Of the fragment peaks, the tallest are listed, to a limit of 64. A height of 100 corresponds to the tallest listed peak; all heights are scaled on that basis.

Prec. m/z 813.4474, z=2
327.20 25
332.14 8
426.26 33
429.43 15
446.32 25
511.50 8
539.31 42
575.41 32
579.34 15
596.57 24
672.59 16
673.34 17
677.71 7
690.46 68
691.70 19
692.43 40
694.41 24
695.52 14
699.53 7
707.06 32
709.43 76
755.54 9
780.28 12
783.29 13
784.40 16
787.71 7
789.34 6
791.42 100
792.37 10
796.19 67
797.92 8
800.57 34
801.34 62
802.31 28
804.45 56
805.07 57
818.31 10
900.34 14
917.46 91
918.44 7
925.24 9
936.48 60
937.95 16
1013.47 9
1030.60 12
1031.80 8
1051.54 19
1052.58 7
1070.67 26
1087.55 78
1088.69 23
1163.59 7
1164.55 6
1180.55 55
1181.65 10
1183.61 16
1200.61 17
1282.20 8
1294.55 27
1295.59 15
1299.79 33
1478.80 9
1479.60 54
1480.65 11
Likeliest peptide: NVIVLGLVQDENGQK - 99%
Mods: none; Chemical formula: C70H120N20O24; Theoretical neutral mass: 1624.8784 Da; Precursor mass error: +1.1 ppm; Share of listed intensity explained: 61%; Protein match: Isoleucine--tRNA ligase (ileS, A0A1M6B3W7); Residues: 607-621; Taxon: Butyrivibrio fibrisolvens; Observed mass: 1624.880 Da; Residues whose order the peaks leave open: N1-V2, G13-Q14
Ion assignments:
327.20	b3
332.14	y3
426.26	b4
446.32	y4
539.31	b5
575.41	y5
579.34	b6-17
596.57	b6
673.34	y6-17
690.46	y6
707.06	y13^2+
709.43	b7
804.45	parent-18^2+
818.31	y7
900.34	y8-17
917.46	y8
936.48	b9
1013.47	y9-17
1030.60	y9
1031.80	y9 13C
1051.54	b10
1052.58	b10 13C
1087.55	y10
1088.69	y10 13C
1163.59	b11-17
1164.55	b11-17 13C
1180.55	b11
1181.65	b11 13C
1183.61	y11-17
1200.61	y11
1294.55	b12
1295.59	b12 13C
1299.79	y12
1479.60	b14
1480.65	b14 13C

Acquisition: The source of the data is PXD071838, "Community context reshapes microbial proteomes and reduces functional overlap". Proteolysis was carried out with trypsin. Fragmentation by CID. The fragment scans are low resolution (about ±0.5 m/z).